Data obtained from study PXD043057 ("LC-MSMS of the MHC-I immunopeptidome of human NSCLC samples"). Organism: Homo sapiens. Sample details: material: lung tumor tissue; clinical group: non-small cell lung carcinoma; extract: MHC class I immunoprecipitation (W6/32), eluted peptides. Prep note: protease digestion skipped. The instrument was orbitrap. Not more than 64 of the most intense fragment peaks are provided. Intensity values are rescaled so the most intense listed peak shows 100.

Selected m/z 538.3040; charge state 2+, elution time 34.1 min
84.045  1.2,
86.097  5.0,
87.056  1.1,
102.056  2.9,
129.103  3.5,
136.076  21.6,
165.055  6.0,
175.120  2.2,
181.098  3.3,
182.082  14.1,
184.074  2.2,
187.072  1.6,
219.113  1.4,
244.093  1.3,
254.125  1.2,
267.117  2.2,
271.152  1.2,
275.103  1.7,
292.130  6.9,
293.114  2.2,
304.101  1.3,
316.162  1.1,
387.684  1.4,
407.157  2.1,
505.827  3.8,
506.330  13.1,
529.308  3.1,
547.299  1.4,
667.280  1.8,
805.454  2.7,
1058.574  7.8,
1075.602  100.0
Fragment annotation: 175.120 -> y1 +R, 529.308 -> y5, 805.454 -> y7 +LY, 271.152 -> b2 +NR, 547.299 -> b4 +LY, 316.162 -> y3-NH3, 254.125 -> b2-NH3, 87.056 -> a1, 1075.602 -> parent, 86.097 -> immonium L/I, 136.076 -> immonium Y
Possible sequences:
* NRLYPVSAR: probable, 90%
Modified residues: none
Molecular formula: C47H78N16O13
Calculated mass: 1074.5934 Da
Error: +0.0 ppm
Protein match: V-type proton ATPase subunit S1 (ATP6AP1, Q15904)
Residues: 329-337
Measured neutral mass: 1074.593 Da